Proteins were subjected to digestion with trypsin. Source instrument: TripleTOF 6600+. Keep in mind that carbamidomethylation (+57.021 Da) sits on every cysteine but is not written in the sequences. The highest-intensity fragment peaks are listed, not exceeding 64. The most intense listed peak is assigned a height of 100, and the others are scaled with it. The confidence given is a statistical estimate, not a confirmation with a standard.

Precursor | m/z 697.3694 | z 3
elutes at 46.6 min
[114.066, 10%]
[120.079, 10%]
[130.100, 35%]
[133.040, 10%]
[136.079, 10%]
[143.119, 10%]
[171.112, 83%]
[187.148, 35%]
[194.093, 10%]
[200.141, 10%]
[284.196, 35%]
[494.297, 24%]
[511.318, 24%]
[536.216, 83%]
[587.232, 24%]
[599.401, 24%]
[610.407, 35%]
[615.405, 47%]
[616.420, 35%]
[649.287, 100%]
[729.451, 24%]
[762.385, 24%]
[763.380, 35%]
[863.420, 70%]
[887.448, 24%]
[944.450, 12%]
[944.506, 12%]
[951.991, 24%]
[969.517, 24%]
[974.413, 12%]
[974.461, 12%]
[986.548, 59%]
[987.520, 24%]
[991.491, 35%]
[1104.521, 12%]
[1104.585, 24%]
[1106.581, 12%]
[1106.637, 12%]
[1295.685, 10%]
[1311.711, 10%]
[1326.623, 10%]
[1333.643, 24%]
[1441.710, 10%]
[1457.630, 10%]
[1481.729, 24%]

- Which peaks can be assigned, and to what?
  120.08: imm F | 143.12: a2 | 171.11: b2 | 284.20: b3 | 494.30: b5-NH3 | 511.32: b5 | 536.22: y4 | 649.29: y5 | 762.39: y6 | 863.42: y7 | 951.99: y16-NH3++ | 969.52: b9-NH3 | 974.46: y8-NH3 | 986.55: b9 | 991.49: y8 | 1104.59: y9 | 1311.71: b12-NH3 | 1333.64: y11

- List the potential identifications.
  AVLNIVFDNIQTILDNCK (confident)